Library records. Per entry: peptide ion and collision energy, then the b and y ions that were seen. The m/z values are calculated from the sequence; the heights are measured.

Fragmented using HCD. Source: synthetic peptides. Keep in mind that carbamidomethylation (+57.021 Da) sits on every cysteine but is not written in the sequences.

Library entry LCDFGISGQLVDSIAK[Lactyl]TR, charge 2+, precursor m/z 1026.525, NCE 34
175.119:2430 <y1>
276.167:1383 <y2>
476.283:1532 <y3>
547.320:2319 <y4>
660.404:587 <y5>
747.436:6758 <y6>
862.463:2891 <y7>
961.531:3416 <y8>
1074.615:3042 <y9>
1202.674:1096 <y10>
1259.695:4268 <y11>
1346.727:10000 <y12>
1459.812:1298 <y13>
1516.833:2688 <y14>
1663.901:575 <y15>
1778.928:732 <y16>

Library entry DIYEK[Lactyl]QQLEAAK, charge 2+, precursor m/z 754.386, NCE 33
147.113:10000 <y1>
218.150:5840 <y2>
229.118:2303 <b2>
289.187:984 <y3>
418.230:864 <y4>
659.372:1064 <y6>
787.431:966 <y7>
987.547:1383 <y8>

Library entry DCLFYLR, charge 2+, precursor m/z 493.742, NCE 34
175.119:4243 <y1>
276.065:4375 <b2>
288.203:1211 <y2>
389.149:490 <b3>
451.266:3435 <y3>
598.335:10000 <y4>
711.419:8149 <y5>
871.449:197 <y6>

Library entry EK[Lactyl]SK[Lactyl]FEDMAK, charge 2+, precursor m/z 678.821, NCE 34
147.113:2372 <y1>
218.150:2778 <y2>
330.166:1401 <b2>
349.190:2227 <y3>
417.198:475 <b3>
464.217:3101 <y4>
470.726:416 <y7^2>
593.260:3879 <y5>
614.300:477 <y9^2>
740.328:8267 <y6>
940.444:2527 <y7>
1027.476:10000 <y8>

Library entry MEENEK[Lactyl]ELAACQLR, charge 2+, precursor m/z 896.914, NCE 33
175.119:5601 <y1>
261.090:10000 <b2>
288.203:3186 <y2>
390.133:4441 <b3>
416.262:2625 <y3>
504.176:2351 <b4>
633.218:3311 <b5>
833.335:825 <b6>
962.377:737 <b7>

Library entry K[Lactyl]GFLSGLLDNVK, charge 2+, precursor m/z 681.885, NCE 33
147.113:930 <y1>
246.181:347 <y2>
258.145:4485 <b2>
360.224:1384 <y3>
405.213:10000 <b3>
475.251:1404 <y4>
518.297:447 <b4>
588.335:1423 <y5>
605.329:122 <b5>
662.351:144 <b6>
701.419:409 <y6>
758.441:2922 <y7>
775.435:194 <b7>
845.473:6011 <y8>
958.557:3445 <y9>
1003.546:165 <b9>
1105.625:1660 <y10>
1117.589:105 <b10>
1162.647:2534 <y11>

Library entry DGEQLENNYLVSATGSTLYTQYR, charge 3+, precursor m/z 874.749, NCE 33
173.056:784 <b2>
175.119:3503 <y1>
302.098:2410 <b3>
338.182:1632 <y2>
430.157:2739 <b4>
466.241:1737 <y3>
543.241:1710 <b5>
567.289:4880 <y4>
672.284:954 <b6>
730.352:10000 <y5>
786.326:673 <b7>
843.436:4707 <y6>
900.369:1631 <b8>
944.484:4351 <y7>
1031.516:4370 <y8>
1063.433:4299 <b9>
1088.537:9429 <y9>
1176.517:2203 <b10>
1189.585:6172 <y10>
1260.622:2120 <y11>
1275.585:532 <b11>
1347.654:5820 <y12>
1446.722:1608 <y13>
1678.755:351 <b16>

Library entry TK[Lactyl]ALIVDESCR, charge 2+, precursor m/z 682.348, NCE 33
175.119:2534 <y1>
300.192:164 <b5^2>
302.171:6743 <b2>
373.208:10000 <b3>
486.292:2113 <b4>
515.277:175 <b9^2>
599.376:300 <b5>

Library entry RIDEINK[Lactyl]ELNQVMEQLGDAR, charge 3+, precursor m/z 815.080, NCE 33
175.119:6025 <y1>
246.156:7612 <y2>
385.219:1449 <b3>
418.204:2446 <y4>
471.256:4648 <b7^2>
514.262:2109 <b4>
531.289:1678 <y5>
535.777:1506 <b8^2>
627.346:3049 <b5>
713.370:2854 <b11^2>
741.389:3242 <b6>
788.390:3362 <y7>
919.430:10000 <y8>
941.505:2825 <b7>
1018.499:3230 <y9>
1070.548:5776 <b8>
1146.557:1190 <y10>
1183.632:2216 <b9>
1260.600:1479 <y11>
1297.675:1307 <b10>
1373.684:1399 <y12>
1425.733:863 <b11>

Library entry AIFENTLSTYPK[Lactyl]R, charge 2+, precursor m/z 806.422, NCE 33
175.119:4180 <y1>
185.128:3108 <b2>
332.197:645 <b3>
375.235:427 <y2>
461.239:554 <b4>
472.288:6973 <y3>
635.351:3240 <y4>
640.828:582 <y10^2>
676.330:408 <b6>
736.399:3940 <y5>
823.431:10000 <y6>
936.515:5137 <y7>
1037.563:3499 <y8>
1151.605:4404 <y9>
1280.648:2725 <y10>
1427.717:2218 <y11>

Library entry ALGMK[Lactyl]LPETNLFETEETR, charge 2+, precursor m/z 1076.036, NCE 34
175.119:689 <y1>
185.128:313 <b2>
242.150:1489 <b3>
276.167:900 <y2>
373.190:543 <b4>
405.209:492 <y3>
534.252:177 <y4>
573.307:1126 <b5>
635.299:783 <y5>
686.391:235 <b6>
733.344:191 <y12^2>
764.342:420 <y6>
911.411:668 <y7>
1024.495:399 <y8>
1138.537:542 <y9>
1239.585:1026 <y10>
1368.628:541 <y11>
1465.681:10000 <y12>
1578.765:1575 <y13>
1778.881:333 <y14>

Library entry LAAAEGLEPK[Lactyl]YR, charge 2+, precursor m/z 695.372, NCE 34
175.119:1810 <y1>
185.128:5464 <b2>
256.166:4380 <b3>
327.203:833 <b4>
338.182:572 <y2>
456.245:178 <b5>
513.267:301 <b6>
538.298:195 <y3>
635.351:10000 <y4>
764.394:3936 <y5>
877.478:2041 <y6>
934.499:9844 <y7>
1063.542:6011 <y8>
1134.579:3792 <y9>
1205.616:2974 <y10>
1276.653:718 <y11>

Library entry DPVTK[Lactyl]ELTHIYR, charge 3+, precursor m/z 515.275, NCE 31
175.119:10000 <y1>
213.087:6934 <b2>
294.666:1934 <y4^2>
312.155:3823 <b3>
338.182:814 <y2>
413.203:1163 <b4>
451.266:3269 <y3>
466.253:2593 <y7^2>
566.311:7114 <y8^2>
588.325:2749 <y4>
613.319:100 <b5>
616.835:9048 <y9^2>
666.370:4365 <y10^2>
689.373:2810 <y5>
714.896:246 <y11^2>
742.362:258 <b6>
802.457:3816 <y6>
855.446:649 <b7>
931.500:4626 <y7>
956.494:637 <b8>
1131.616:1788 <y8>

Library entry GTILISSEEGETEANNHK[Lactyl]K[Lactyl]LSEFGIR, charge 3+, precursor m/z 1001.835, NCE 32
159.076:320 <b2>
175.119:1278 <y1>
272.160:6094 <b3>
288.203:56 <y2>
345.224:494 <y3>
385.245:7217 <b4>
492.293:796 <y4>
498.329:1401 <b5>
585.361:500 <b6>
611.346:80 <y9^2>
621.336:249 <y5>
679.875:338 <y10^2>
708.367:1281 <y6>
736.896:271 <y11^2>
793.918:205 <y12^2>
821.452:856 <y7>
829.436:235 <y13^2>
893.958:565 <y14^2>
930.478:207 <b9>
944.482:1179 <y15^2>
1009.003:641 <y16^2>
1021.568:1019 <y8>
1037.514:4148 <y17^2>
1102.035:2666 <y18^2>
1166.556:1244 <y19^2>
1192.085:55 <b21^2>
1210.072:3521 <y20^2>
1221.684:714 <y9>
1253.588:10000 <y21^2>
1310.130:4180 <y22^2>
1358.651:167 <b24^2>
1358.743:237 <y10>
1366.672:616 <y23^2>
1423.214:32 <y24^2>
1472.786:334 <y11>
1586.828:445 <y12>
1657.866:518 <y13>
1786.908:26 <y14>
1887.956:42 <y15>